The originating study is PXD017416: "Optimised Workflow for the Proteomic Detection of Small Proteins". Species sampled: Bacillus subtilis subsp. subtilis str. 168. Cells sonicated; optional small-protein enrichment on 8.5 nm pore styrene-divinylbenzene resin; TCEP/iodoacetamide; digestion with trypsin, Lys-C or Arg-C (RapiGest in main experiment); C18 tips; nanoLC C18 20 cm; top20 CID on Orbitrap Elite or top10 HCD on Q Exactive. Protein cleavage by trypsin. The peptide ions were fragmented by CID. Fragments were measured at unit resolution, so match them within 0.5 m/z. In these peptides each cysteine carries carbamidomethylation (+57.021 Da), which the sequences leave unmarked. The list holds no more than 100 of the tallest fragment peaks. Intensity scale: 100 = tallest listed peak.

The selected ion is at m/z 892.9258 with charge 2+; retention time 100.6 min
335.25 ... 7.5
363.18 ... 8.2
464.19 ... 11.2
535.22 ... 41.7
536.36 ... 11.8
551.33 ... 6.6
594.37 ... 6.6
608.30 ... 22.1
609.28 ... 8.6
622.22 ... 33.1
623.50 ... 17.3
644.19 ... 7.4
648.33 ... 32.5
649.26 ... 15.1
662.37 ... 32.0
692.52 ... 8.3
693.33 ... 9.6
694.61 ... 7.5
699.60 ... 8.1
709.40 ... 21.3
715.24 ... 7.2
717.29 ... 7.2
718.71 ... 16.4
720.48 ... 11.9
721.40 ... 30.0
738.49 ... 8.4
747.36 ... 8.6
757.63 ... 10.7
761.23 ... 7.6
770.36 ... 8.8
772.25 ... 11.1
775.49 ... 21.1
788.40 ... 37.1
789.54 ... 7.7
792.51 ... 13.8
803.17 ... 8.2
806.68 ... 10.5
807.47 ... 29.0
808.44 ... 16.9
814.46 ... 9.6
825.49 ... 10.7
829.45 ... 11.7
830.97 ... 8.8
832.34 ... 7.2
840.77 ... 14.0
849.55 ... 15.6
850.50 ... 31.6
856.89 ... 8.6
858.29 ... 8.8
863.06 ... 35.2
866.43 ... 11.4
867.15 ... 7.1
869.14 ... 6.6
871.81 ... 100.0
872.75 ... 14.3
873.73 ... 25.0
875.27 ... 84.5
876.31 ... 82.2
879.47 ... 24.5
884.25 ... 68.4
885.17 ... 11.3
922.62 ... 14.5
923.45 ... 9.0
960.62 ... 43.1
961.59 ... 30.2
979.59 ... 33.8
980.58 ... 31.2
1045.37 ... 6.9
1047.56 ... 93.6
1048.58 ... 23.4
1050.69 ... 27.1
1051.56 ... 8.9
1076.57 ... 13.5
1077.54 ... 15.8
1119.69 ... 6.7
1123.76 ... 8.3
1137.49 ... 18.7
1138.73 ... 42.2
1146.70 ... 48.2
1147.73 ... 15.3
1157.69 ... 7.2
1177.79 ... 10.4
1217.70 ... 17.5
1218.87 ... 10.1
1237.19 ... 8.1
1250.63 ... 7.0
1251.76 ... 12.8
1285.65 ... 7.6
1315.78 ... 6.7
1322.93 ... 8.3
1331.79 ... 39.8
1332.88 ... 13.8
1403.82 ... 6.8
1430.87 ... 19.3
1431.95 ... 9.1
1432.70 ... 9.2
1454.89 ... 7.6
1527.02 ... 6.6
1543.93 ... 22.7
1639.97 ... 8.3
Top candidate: [Carbamyl]-EYQAISAGNVTSWSTK
Probability correct: 90%
PTMs: carbamylation on the N-terminus
Elemental formula: C77H117N21O28
Explained intensity: 23%
Cleavages seen: 9 of 15
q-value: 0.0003
Protein match: tRNA nuclease WapA (wapA, Q07833)
Organism: Bacillus subtilis
Assignments: 335.25 -> y3 | 464.19 -> b3 | 535.22 -> b4 | 536.36 -> b4 iso1 | 608.30 -> y5 | 609.28 -> y5 iso1 | 648.33 -> b5 | 649.26 -> b5 iso1 | 709.40 -> y6 | 717.29 -> b6-H2O | 788.40 -> b7-H2O | 884.25 -> precursor-H2O(2+) | 922.62 -> y8 | 923.45 -> y8 iso1 | 979.59 -> y9 | 1050.69 -> y10 | 1051.56 -> y10 iso1 | 1076.57 -> b10 | 1119.69 -> y11-H2O | 1137.49 -> y11 | 1250.63 -> y12 | 1432.70 -> b13-H2O or y14-NH3